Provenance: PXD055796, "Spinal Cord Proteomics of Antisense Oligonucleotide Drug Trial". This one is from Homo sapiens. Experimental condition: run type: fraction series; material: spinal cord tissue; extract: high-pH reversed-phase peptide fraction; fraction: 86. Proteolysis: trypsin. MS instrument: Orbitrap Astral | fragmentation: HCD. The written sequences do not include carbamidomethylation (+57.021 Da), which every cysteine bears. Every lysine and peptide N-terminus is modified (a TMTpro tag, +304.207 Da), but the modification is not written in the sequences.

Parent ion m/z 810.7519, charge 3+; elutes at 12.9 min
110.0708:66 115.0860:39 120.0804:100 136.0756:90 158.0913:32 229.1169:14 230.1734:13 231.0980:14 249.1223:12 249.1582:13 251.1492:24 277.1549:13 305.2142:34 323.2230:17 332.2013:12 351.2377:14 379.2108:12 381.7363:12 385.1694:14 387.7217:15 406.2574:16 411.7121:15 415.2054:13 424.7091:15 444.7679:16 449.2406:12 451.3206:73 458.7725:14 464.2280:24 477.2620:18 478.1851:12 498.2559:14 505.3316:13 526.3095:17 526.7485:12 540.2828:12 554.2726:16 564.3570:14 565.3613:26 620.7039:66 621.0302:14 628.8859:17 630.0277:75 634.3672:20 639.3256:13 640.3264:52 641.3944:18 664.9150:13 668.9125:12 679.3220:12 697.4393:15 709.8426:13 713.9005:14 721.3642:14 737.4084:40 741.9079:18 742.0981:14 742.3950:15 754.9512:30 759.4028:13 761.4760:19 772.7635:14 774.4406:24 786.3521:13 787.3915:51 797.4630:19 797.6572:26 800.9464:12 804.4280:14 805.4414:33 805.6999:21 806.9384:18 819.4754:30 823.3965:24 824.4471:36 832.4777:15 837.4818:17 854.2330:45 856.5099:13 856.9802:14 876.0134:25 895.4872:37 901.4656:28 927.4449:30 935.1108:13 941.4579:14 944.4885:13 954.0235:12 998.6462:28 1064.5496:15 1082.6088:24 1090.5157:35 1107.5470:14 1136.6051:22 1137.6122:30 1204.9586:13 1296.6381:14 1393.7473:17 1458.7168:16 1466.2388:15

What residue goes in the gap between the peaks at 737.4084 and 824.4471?
Peak-to-peak difference 87.0387; matches serine (S), residue mass 87.0320.

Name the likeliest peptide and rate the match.
GDYFR[+0.9840]YLSEVASGDNK (highly likely, 90%)

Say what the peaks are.
120.0804: immonium F, 136.0756: immonium Y, 305.2142: cleaved tag, 451.3206: y1, 464.2280: b5-NH3++, 477.2620: b2, 554.2726: b6++, 565.3613: y2, 640.3264: b3, 709.8426: b9-H2O++, 737.4084: y4, 759.4028: a4, 787.3915: b4, 824.4471: y5, 895.4872: y6, 927.4449: b5-NH3, 944.4885: b5, 1090.5157: b6-NH3, 1107.5470: b6